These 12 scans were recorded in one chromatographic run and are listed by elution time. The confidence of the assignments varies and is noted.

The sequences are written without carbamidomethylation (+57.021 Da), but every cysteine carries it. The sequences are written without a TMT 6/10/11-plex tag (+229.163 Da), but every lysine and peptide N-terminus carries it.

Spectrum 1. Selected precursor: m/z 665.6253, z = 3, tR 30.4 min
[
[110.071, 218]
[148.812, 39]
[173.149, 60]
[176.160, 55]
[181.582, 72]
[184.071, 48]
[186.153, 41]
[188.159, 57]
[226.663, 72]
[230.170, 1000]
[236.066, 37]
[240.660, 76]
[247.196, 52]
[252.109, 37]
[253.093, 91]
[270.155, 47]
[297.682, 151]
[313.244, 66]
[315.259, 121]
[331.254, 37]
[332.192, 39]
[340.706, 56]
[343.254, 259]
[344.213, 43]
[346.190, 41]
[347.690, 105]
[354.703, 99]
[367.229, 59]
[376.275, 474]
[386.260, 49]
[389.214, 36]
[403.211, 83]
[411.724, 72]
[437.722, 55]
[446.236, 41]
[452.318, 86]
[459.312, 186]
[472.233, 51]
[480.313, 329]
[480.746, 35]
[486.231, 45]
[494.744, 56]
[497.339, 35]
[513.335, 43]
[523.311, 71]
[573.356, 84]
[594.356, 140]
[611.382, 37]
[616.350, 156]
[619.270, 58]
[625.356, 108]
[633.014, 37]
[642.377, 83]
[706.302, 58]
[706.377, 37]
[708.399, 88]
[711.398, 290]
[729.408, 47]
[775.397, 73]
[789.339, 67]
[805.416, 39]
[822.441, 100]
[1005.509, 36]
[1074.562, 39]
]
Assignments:
ion	m/z
intact tag	230.170
y1	376.275
b2	480.313
b1	343.254
imm(H)	110.071
y2-CH4SO	459.312
b3²⁺	297.682
b3	594.356
a1	315.259
b5	822.441
b4²⁺	354.703
b4	708.399
a2	452.318
y3-CH4SO	573.356
b5-NH3²⁺	403.211
b2²⁺	240.660
b5²⁺	411.724
y2	523.311
b4-NH3²⁺	346.190
b6-H3PO4²⁺	446.236
b5-NH3	805.416
y4-H3PO4	706.377
b7-H3PO4	1005.509
Sequence: LHNNNS[Phospho]NSS[Phospho]NM[Oxidation]K selected as M+1
Conf.: low
Next best: LHNNNS[Phospho]NS[Phospho]SNM[Oxidation]K selected as M+1 - very low; LHNNNSNS[Phospho]S[Phospho]NM[Oxidation]K selected as M+1 - very low
Protein: Uncharacterized protein (PF3D7_1227600, Q8I5E2)

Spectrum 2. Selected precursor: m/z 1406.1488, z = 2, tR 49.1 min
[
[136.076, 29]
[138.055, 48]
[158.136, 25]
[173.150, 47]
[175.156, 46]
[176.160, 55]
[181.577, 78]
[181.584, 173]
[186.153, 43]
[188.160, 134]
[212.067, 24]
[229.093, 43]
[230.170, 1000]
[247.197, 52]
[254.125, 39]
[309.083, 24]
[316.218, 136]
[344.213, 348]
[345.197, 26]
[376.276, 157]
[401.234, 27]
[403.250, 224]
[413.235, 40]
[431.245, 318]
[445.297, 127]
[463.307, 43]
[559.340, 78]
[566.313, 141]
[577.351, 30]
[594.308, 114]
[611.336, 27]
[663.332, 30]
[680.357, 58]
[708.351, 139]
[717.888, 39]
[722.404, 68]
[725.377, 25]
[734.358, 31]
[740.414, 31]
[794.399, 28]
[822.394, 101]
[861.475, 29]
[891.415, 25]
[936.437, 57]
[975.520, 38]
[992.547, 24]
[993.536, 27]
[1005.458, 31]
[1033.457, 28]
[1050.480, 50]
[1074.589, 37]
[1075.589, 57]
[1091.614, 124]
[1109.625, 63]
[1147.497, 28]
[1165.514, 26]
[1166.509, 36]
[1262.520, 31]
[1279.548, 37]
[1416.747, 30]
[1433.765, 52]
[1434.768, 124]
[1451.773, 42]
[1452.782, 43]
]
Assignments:
ion	m/z
intact tag	230.170
b1	344.213
b2	431.245
a2	403.250
y1	376.276
a3	566.313
b4	708.351
a1	316.218
y2-H3PO4	445.297
y10-H3PO4 13C	1434.768
y7-H3PO4	1091.614
b3	594.308
b5	822.394
y3-H3PO4	559.340
y4-H3PO4	722.404
a4	680.357
b6	936.437
y10-H3PO4	1433.765
b7	1050.480
int. NN	229.093
b2-H2O	413.235
imm(Y)	136.076
b8-NH3	1147.497
b7-NH3	1033.457
a5	794.399
y6-H3PO4	992.547
Sequence: NSYNNNNNNNIDVNRYNS[Phospho]K selected as M+2
Conf.: moderate

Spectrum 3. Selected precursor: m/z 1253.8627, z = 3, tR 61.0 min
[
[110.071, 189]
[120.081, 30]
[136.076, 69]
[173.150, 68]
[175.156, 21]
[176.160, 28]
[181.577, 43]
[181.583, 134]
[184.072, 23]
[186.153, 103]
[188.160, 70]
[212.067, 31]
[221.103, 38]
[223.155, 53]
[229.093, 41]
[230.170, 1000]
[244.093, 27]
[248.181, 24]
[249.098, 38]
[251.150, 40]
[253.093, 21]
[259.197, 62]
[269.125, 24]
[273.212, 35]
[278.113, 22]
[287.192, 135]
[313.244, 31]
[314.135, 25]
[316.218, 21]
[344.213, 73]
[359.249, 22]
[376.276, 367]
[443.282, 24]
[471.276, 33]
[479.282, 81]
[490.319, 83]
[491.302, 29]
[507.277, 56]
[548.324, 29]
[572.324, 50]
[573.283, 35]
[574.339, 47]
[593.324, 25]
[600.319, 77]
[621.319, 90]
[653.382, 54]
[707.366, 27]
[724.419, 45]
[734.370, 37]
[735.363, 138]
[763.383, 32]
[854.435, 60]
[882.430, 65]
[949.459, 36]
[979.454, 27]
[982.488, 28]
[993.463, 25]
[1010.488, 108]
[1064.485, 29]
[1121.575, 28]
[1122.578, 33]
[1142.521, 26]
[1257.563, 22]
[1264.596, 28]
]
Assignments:
ion	m/z
intact tag	230.170
y1	376.276
imm(H)	110.071
b5	735.363
b1	287.192
b7	1010.488
b4	621.319
a3	479.282
b2	344.213
imm(Y)	136.076
b6	882.430
a1	259.197
a6	854.435
b3	507.277
y3-CH4SO	574.339
y4-CH4SO	734.370
imm(F)	120.081
y2	491.302
a7	982.488
a5	707.366
b7-NH3	993.463
a4	593.324
b9	1257.563
y1-NH3	359.249
a2	316.218
Sequence: GGYNNFQCSNENNNEQHITVDNT[Phospho]CM[Oxidation]DK selected as M+2
Conf.: low
Next best: GGYNNFQCSNENNNEQHIT[Phospho]VDNTCM[Oxidation]DK selected as M+2 - very low; GGYNNFQCS[Phospho]NENNNEQHITVDNTCM[Oxidation]DK selected as M+2 - very low
Protein: K Homology domain-containing protein (PF3D7_1359600, A0A5K1K8U0)

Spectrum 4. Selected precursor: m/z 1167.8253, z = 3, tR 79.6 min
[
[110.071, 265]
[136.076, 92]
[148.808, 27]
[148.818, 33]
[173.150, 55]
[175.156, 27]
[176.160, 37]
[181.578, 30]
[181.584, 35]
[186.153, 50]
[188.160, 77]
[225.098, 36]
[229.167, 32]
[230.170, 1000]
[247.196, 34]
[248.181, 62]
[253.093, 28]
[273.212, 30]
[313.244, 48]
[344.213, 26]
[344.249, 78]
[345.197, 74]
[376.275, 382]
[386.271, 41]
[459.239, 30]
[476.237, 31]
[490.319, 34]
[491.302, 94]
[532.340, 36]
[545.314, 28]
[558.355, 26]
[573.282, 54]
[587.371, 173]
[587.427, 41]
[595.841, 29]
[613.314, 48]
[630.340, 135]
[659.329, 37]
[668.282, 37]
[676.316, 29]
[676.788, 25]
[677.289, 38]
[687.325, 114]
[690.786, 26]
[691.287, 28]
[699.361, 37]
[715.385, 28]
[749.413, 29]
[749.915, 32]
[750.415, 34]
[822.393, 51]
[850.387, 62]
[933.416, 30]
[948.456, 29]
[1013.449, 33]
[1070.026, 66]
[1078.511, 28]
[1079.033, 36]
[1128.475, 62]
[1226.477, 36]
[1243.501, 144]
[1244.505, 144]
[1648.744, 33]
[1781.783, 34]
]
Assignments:
ion	m/z
intact tag	230.170
y1	376.275
imm(H)	110.071
y3	587.371
b8	1243.501
b8 13C	1244.505
b4	687.325
imm(Y)	136.076
b1	345.197
b5	850.387
b7	1128.475
b3	573.282
a5	822.393
a4	659.329
b8-NH3	1226.477
y2	490.319
b6	1013.449
b2	459.239
b9²⁺ 13C	691.287
b9²⁺	690.786
Sequence: DNNNYYDDHMNM[Oxidation]ILTS[Phospho]NECNEPNK selected as M+2
Conf.: very low
Next best: DNNNYYDDHMNM[Oxidation]ILT[Phospho]SNECNEPNK selected as M+2 - very low; DNNNYYDDHM[Oxidation]NMILT[Phospho]SNECNEPNK selected as M+2 - very low; DNNNYYDDHMNM[Oxidation]ILT[Phospho]SN[Deamidated]ECNEPNK selected as M+1 - very low

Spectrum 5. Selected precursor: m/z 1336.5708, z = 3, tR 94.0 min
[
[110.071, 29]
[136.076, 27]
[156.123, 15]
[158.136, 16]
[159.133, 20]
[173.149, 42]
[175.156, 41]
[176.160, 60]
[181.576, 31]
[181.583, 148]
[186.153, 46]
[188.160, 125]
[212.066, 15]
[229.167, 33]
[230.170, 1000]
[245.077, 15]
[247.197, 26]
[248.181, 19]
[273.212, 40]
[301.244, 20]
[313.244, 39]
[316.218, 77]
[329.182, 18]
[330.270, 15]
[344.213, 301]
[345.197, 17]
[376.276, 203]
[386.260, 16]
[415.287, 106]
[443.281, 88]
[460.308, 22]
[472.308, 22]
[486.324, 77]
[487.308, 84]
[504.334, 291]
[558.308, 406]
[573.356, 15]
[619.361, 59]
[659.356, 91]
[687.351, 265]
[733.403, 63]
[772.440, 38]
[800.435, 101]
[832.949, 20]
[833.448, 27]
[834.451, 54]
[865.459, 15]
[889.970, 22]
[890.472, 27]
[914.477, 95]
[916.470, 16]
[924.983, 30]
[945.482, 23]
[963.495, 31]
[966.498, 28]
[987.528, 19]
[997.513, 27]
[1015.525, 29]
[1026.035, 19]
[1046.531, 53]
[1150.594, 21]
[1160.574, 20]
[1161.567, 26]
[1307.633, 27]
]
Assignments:
ion	m/z
intact tag	230.170
b3	558.308
b1	344.213
y2	504.334
b4	687.351
y1	376.276
a2	415.287
b5	800.435
b6	914.477
a4	659.356
b2	443.281
y2-NH3	487.308
y2-H2O	486.324
a1	316.218
y4	733.403
y3	619.361
y5	834.451
y7-CH4SO	1046.531
a5	772.440
y6	963.495
b7	1015.525
b9	1307.633
b7-H2O	997.513
b11²⁺ 13C	890.472
imm(Y)	136.076
b10²⁺ 13C	833.448
b8-NH3	1161.567
y6-H2O	945.482
b11²⁺	889.970
int. KN	472.308
b10²⁺	832.949
b8-H2O	1160.574
a7	987.528
int. INT	329.182
int. DE	245.077
Sequence: NVDEINTYEKNS[Phospho]T[Phospho]FS[Phospho]NNNDM[Oxidation]ETNDQK
Conf.: high
Explained intensity: 80%
Protein: Uncharacterized protein (PF3D7_0730500, Q8IBF4)

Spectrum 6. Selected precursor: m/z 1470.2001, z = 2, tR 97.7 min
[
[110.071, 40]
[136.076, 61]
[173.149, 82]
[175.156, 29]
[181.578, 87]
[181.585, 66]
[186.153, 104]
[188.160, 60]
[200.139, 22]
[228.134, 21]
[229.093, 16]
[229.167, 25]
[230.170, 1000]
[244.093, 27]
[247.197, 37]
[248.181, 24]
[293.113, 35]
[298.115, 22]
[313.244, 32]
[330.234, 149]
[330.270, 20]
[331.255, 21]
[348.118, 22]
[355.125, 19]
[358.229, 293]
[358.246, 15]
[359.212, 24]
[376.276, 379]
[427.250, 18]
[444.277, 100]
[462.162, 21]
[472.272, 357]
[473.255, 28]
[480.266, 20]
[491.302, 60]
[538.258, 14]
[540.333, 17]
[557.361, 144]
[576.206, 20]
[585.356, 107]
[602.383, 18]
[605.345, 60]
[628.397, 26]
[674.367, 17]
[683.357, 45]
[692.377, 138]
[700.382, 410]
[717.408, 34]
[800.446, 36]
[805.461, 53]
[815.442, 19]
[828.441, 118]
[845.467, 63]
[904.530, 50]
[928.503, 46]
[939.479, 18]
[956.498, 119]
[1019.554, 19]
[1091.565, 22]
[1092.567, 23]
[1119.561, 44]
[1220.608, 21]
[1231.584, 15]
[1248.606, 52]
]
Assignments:
ion	m/z
intact tag	230.170
b4	700.382
y1	376.276
b2	472.272
b1	358.229
a1	330.234
a3	557.361
y4	692.377
b6	956.498
b5	828.441
b3	585.356
a2	444.277
imm(Y)	136.076
y3	605.345
y2	491.302
y5	805.461
b8	1248.606
y6	904.530
a6	928.503
b4-NH3	683.357
b7	1119.561
a5	800.446
int. YE	293.113
int. DQ	244.093
a7 13C	1092.567
a7	1091.565
int. NI-CO	200.139
int. NI	228.134
a8	1220.608
y7	1019.554
b6-NH3	939.479
y4-H2O	674.367
int. NN	229.093
b8-NH3	1231.584
Sequence: QNIDQQYEINNSY[Phospho]DVISNDK selected as M+1
Conf.: low
Next best: QNIDQQYEINNS[Phospho]YDVISNDK selected as M+1 - very low
Protein: Basal complex transmembrane protein 2 (PF3D7_0704100, C0H4K4)

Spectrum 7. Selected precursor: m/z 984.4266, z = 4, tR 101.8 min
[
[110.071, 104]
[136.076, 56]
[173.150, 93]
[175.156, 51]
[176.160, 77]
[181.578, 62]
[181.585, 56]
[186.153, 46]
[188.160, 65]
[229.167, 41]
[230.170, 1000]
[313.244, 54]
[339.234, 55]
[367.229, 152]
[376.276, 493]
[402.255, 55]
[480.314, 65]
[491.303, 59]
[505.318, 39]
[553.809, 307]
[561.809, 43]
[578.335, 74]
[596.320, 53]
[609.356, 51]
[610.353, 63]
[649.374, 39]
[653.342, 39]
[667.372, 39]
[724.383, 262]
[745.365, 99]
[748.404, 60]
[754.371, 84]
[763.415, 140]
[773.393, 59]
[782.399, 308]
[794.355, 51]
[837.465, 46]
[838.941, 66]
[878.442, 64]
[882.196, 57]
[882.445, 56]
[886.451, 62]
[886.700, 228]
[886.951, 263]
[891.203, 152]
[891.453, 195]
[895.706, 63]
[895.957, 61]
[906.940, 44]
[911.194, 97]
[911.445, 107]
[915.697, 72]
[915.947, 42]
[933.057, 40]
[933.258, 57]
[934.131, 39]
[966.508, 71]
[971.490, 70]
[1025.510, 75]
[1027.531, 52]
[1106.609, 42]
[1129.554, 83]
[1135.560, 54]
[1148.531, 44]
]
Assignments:
ion	m/z
intact tag	230.170
y1	376.276
b4	724.383
b1	367.229
y5	763.415
imm(H)	110.071
y7	1025.510
y3	578.335
b6	966.508
b2	480.314
y6	878.442
y2	491.303
imm(Y)	136.076
a1	339.234
b8-H3PO4²⁺	596.320
b11-H3PO4²⁺	794.355
b3	609.356
b5	837.465
b7²⁺	561.809
b9-H3PO4²⁺	653.342
y4	649.374
Sequence: HLEDLERS[Phospho]NS[Phospho]DIYS[Phospho]ES[Phospho]QKFDNASDK
Conf.: very low
Next best: HLEDLERS[Phospho]NS[Phospho]DIY[Phospho]S[Phospho]ESQKFDNASDK - very low; HLEDLERS[Phospho]NSDIY[Phospho]S[Phospho]ES[Phospho]QKFDNASDK - very low; HLEDLERS[Phospho]NS[Phospho]DIY[Phospho]SES[Phospho]QKFDNASDK - very low
Protein: Glideosome-associated protein 45 (GAP45, Q8I5I8)

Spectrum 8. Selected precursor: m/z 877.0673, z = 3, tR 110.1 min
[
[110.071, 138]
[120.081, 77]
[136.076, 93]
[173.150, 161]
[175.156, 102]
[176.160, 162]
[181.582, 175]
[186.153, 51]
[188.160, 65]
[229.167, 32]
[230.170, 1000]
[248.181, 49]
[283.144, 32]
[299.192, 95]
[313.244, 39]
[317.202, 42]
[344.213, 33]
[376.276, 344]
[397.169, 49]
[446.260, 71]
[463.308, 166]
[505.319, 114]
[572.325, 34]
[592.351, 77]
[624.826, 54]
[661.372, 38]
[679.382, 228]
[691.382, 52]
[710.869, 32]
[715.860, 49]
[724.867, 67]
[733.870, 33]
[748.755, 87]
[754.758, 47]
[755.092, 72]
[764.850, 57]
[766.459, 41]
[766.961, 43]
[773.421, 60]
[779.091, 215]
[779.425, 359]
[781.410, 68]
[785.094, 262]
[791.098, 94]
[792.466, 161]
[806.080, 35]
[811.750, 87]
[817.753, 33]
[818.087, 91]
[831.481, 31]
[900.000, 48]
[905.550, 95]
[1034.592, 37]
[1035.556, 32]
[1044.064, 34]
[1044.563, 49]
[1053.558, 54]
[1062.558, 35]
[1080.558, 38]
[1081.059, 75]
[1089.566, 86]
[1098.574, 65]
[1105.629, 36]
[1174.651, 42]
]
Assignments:
ion	m/z
intact tag	230.170
y1	376.276
y4	679.382
y2	463.308
y5	792.466
y6	905.550
imm(F)	120.081
y3	592.351
b2-H3PO4	446.260
b1	397.169
y10-H3PO4²⁺ 13C	766.961
y9-H3PO4	1174.651
y10-H3PO4²⁺	766.459
y4-H2O	661.372
y7	1034.592
y8	1105.629
Sequence: S[Phospho]FCS[Phospho]EKS[Phospho]AEILSESK
Conf.: very high
Explained intensity: 40%
Protein: Uncharacterized protein (PF3D7_0932000, C0H583)

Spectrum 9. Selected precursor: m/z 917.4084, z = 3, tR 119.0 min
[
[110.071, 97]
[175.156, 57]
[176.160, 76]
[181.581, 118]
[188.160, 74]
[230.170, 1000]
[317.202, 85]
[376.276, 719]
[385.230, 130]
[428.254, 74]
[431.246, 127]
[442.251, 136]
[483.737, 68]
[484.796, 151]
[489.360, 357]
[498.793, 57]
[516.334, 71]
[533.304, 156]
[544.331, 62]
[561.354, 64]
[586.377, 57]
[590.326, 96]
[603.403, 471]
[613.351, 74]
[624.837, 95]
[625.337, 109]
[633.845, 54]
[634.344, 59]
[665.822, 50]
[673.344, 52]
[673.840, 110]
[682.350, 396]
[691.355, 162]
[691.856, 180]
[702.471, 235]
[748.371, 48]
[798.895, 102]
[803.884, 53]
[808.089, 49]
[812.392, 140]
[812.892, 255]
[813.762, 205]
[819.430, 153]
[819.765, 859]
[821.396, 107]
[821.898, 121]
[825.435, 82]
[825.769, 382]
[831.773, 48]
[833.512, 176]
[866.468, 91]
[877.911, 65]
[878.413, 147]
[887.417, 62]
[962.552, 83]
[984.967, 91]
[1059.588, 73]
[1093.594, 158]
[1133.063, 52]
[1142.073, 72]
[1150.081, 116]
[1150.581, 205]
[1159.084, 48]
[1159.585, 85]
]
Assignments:
ion	m/z
intact tag	230.170
y1	376.276
y3	603.403
y2	489.360
y4	702.471
y5	833.512
y7	1093.594
b6-H3PO4²⁺	442.251
b5-H3PO4²⁺	385.230
b2	431.246
b1	317.202
y6	962.552
b4-H3PO4	613.351
a3	516.334
b3	544.331
y3-NH3	586.377
b7-H3PO4²⁺	498.793
Sequence: SNIS[Phospho]RNIS[Phospho]NS[Phospho]DMEMVNLK
Conf.: high
Explained intensity: 40%
Protein: Protein CINCH (PF3D7_0407800, Q9U0K8)

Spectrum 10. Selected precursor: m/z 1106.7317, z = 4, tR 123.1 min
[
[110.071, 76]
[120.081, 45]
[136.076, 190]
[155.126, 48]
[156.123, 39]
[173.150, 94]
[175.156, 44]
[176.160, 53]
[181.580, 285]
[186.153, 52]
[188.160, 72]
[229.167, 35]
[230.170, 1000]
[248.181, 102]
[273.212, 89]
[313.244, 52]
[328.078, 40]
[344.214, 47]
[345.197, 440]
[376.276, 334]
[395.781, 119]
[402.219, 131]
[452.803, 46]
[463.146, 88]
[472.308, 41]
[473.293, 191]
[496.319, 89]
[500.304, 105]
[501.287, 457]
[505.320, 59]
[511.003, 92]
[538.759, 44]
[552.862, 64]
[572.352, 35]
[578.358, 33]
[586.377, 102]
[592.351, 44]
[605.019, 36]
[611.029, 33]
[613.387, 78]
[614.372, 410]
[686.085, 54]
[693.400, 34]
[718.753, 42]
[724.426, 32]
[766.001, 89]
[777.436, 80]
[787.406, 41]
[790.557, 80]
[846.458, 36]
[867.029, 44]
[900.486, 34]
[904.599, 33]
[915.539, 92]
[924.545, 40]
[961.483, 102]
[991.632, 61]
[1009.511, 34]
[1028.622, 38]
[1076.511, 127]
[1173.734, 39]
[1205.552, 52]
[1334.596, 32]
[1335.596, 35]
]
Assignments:
ion	m/z
intact tag	230.170
y1	376.276
imm(Y)	136.076
y3²⁺	395.781
b3	500.304
y8-H3PO4²⁺	766.001
y5²⁺	496.319
y3	790.557
b4	613.387
y6²⁺	552.862
y5	991.632
b1	344.214
y4²⁺	452.803
y10-H3PO4²⁺	867.029
a3	472.308
y11-H3PO4²⁺	924.545
y7-H3PO4	1173.734
y4	904.599
Sequence: NGVIY[Phospho]S[Phospho]DDEENDDS[Phospho]DDLLDSDKS[Phospho]ISNGKK
Conf.: high
Explained intensity: 37%
Protein: Eukaryotic translation initiation factor 5, putative (PF3D7_1206700, Q8I5X8)

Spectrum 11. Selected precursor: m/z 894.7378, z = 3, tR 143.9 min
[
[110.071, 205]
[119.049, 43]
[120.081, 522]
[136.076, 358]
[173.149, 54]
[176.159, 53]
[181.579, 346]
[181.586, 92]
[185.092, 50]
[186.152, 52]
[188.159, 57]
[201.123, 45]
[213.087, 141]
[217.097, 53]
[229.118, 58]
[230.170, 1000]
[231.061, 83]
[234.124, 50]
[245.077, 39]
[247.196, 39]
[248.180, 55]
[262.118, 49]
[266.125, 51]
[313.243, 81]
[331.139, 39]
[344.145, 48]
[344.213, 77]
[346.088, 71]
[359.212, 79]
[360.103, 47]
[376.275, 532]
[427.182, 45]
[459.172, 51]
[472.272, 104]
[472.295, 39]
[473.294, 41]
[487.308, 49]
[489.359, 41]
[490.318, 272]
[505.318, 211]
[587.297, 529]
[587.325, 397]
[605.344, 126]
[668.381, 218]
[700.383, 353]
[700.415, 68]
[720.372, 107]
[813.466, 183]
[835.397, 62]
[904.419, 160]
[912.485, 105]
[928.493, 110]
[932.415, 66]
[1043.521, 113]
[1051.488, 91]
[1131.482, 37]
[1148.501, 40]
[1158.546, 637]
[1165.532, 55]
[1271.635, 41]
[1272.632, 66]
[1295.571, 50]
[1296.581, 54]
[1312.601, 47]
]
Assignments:
ion	m/z
intact tag	230.170
b8	1158.546
y1	376.275
b3	587.297
imm(F)	120.081
b4	700.383
y2	490.318
b5	813.466
y6-H3PO4	904.419
y3	605.344
b7	1043.521
b6	928.493
y4	720.372
b2	472.272
y7-H3PO4	1051.488
int. DD	231.061
b1	344.213
int. DDD	346.088
b9 13C	1272.632
y5	835.397
int. DL	229.118
y8-H3PO4	1165.532
int. LDDD	459.172
int. FN-CO	234.124
int. FN	262.118
int. LDD	344.145
y9-H3PO4	1312.601
int. DL-CO	201.123
y2-NH3	473.294
b9	1271.635
Sequence: NQDLLDDDIFNFS[Phospho]DDDNK selected as M+1
Conf.: very high
Explained intensity: 63%
Protein: Uncharacterized protein (PF3D7_0824800, Q8IB82)

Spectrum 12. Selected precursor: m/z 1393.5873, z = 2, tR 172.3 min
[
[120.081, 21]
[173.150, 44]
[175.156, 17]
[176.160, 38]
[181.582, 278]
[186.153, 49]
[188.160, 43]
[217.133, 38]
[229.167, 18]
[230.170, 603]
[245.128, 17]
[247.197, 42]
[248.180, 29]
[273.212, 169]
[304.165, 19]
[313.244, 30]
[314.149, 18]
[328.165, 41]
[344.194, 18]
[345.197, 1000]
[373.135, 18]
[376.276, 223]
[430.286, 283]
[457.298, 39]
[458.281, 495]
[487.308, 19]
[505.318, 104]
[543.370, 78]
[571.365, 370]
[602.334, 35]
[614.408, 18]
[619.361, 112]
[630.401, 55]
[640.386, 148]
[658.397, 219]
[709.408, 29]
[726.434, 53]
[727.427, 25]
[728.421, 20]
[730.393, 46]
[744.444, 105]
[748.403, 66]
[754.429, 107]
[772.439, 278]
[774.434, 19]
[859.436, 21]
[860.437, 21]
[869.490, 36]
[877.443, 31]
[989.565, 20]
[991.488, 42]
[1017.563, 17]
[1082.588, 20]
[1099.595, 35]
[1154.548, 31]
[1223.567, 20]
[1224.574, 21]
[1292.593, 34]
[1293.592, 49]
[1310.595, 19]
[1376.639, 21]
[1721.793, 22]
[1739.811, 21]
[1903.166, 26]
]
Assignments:
ion	m/z
b1	345.197
intact tag	230.170
b2	458.281
b3	571.365
a2	430.286
b5	772.439
y1	376.276
b4	658.397
b4-H2O	640.386
y3	619.361
b5-H2O	754.429
a5	744.444
y2	505.318
a3	543.370
y4	748.403
a4	630.401
y4-H2O	730.393
y6	991.488
int. PF-CO	217.133
b6	869.490
y3-NH3	602.334
b8-H3PO4	1099.595
y7	1154.548
y5	877.443
imm(F)	120.081
y5-H2O 13C	860.437
y8-H3PO4 13C	1224.574
y5-H2O	859.436
y8-H3PO4	1223.567
y9-H3PO4	1310.595
y2-H2O	487.308
int. NEE	373.135
int. PF	245.128
Sequence: DILSNPFT[Phospho]T[Phospho]SS[Phospho]YNEENEK
Conf.: low
Next best: DILSNPFT[Phospho]T[Phospho]S[Phospho]SYNEENEK - very low; DILSNPFT[Phospho]TS[Phospho]S[Phospho]YNEENEK - very low
Protein: Uncharacterized protein (PF3D7_0822900, Q8IB63)

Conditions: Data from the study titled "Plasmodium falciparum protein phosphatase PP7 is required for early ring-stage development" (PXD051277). The sample was sourced from Plasmodium falciparum 3D7. Sample conditions: strain: 3D7 DiCre PP7-HA:loxP; material: schizonts (saponin-lysed parasite pellet); medium: RPMI 1640 with Albumax II in human erythrocytes; extract: SMOAC phosphopeptide enrichment, basic reversed-phase fractionation; tmt channels: vehicle (DMSO) vs rapamycin-induced PP7 disruption, 5 each; fraction: fraction 4. Proteins were digested with trypsin. Tandem mass spectra were obtained on Orbitrap Eclipse by means of HCD fragmentation.